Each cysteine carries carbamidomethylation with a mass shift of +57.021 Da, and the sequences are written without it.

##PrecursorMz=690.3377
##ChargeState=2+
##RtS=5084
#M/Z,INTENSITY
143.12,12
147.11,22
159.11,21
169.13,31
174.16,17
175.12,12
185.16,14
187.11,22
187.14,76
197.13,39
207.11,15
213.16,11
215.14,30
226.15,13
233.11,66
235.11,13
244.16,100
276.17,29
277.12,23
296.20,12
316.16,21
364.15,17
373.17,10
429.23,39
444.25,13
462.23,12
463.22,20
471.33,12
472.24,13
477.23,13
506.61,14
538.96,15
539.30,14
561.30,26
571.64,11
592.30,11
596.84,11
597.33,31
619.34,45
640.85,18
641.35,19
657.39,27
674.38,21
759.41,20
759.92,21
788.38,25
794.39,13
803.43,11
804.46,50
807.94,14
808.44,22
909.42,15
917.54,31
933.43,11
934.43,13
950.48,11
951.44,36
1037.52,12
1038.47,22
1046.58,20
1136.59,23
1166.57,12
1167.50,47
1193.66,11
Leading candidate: VSDGISTQYPVVD (confidence 0.80)
Assigned peaks: {"y2": 233.11, "y4": 429.23, "y5": 592.30, "b2": 187.11, "b5": 472.24, "b8": 788.38, "b9": 951.44, "b9-H2O": 933.43, "b9-NH3": 934.43, "a2": 159.11, "a5": 444.25}

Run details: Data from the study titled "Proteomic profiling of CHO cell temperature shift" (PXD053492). The analysed material came from Cricetulus griseus. The study asks how lowering culture temperature changes the proteome of a monoclonal antibody-producing CHO-K1 cell line. Shake-flask cultures were grown at 37 °C, and after 48 h some flasks were shifted to 31 °C while the others stayed at 37 °C. Cells were sampled for label-free LC-MS/MS proteomics. Recorded for this sample: strain: CHO-K1 (monoclonal antibody producing); material: cells; medium: SFM-II; treatment: temperature shift to 31 °C. The proteins were cleaved with trypsin. Fragment spectra were generated by HCD and measured on Orbitrap Eclipse.